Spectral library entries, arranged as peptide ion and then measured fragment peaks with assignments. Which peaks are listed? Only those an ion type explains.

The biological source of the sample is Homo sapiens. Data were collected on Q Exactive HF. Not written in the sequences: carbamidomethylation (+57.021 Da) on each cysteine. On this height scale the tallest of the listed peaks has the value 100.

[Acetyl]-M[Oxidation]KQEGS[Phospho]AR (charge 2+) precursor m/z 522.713
102.055	56	immonium E
112.087	84	immonium R-NH3
158.093	31	y(1)-NH3
175.119	100	y(1)
190.053	29	b(1)
246.156	20	y(2)
254.148	18	b(2)-CH4SO
300.117	18	y(5)^2
372.198	19	y(4)-H3PO4
379.201	28	y(7)-H3PO4^2
473.724	52	precursor-H3PO4^2
501.241	57	y(5)-H3PO4
629.298	69	y(6)-H3PO4
757.391	60	y(7)-H3PO4
ID confidence: 99%